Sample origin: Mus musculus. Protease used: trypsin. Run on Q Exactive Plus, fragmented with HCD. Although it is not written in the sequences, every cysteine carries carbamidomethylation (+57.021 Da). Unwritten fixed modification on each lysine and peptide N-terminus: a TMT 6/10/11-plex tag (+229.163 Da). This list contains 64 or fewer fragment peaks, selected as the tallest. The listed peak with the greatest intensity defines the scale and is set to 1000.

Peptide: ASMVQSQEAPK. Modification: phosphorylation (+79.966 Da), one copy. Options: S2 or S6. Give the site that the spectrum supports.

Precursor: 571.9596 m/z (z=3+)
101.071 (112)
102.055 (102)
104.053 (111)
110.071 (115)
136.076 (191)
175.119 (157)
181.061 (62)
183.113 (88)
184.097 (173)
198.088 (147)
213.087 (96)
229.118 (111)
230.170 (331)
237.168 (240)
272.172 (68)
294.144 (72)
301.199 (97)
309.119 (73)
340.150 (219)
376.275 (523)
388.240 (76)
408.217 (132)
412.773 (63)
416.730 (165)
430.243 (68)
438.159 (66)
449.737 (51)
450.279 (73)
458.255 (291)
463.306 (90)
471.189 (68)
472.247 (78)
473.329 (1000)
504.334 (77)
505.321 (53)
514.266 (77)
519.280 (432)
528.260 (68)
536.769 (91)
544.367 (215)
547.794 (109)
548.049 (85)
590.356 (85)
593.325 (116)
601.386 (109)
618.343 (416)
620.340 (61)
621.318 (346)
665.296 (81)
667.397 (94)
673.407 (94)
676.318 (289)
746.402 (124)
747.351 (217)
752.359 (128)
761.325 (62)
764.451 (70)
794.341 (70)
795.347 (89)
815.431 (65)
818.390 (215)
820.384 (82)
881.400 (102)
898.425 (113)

The position is S6, as in ASMVQS(ph)QEAPK. S6, not S2, is consistent with b3 at 519.280, b4 at 618.343 and b5 at 746.402.

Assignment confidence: 99%
Fragment ions:
376.275 → y1
473.329 → y2
237.168 → y2++
544.367 → y3
673.407 → y4
388.240 → b2
519.280 → b3
618.343 → b4
746.402 → b5
815.431 → b6-H3PO4
590.356 → a4
101.071 → immonium Q
102.055 → immonium E
104.053 → immonium M
230.170 → whole tag